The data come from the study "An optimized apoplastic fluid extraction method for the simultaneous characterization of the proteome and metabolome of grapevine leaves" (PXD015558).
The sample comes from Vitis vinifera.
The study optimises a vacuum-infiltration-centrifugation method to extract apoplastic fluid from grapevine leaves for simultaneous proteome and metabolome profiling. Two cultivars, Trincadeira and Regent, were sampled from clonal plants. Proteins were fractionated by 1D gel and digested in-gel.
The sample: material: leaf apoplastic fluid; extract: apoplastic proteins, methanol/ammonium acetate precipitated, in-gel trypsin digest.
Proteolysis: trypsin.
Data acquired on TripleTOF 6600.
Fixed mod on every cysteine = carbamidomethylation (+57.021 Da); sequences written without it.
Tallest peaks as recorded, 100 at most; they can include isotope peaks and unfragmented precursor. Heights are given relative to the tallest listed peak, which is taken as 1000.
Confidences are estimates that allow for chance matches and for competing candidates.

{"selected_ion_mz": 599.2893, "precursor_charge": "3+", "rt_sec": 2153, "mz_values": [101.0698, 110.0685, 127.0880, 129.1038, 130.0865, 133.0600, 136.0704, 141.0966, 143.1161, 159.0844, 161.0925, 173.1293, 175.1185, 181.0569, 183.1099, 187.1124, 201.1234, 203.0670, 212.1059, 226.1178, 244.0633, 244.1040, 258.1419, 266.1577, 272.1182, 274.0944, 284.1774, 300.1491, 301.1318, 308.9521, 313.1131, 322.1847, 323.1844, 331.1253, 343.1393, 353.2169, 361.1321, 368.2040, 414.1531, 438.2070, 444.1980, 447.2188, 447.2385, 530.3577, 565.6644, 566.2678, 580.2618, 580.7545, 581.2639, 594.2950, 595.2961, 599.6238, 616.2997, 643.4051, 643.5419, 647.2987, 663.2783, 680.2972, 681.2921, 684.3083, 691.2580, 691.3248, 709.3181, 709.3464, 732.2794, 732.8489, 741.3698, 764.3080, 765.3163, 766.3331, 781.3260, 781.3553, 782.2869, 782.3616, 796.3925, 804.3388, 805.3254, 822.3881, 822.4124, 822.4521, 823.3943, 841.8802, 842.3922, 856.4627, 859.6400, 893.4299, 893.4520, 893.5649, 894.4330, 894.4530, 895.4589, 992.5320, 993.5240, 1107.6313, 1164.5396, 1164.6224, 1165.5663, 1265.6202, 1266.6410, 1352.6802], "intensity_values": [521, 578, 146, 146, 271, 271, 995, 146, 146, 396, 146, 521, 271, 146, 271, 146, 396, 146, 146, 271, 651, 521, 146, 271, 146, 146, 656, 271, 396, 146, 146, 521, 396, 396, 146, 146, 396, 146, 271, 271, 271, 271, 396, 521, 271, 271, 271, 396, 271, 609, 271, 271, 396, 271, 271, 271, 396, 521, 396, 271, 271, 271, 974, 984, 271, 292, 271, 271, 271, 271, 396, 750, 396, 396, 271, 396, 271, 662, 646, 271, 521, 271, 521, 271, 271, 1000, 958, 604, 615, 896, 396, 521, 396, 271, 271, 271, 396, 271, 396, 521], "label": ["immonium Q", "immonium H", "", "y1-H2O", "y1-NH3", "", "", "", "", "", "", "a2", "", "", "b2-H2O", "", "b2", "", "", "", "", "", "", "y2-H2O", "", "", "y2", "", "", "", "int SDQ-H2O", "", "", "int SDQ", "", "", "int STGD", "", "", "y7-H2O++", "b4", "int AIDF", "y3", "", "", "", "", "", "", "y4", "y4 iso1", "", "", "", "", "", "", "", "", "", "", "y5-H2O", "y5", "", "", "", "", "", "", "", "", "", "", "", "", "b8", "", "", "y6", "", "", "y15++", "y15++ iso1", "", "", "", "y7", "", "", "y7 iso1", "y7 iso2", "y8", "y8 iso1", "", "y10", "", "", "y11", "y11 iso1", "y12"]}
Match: ISDQSTGDVAIDFYHK
Conf.: 0.99
Mods: none
Elemental formula: C79H118N20O28
Precursor error: +2.0 ppm
Bonds covered: 12 of 15
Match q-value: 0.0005
Precursor neutral mass: 1794.846 Da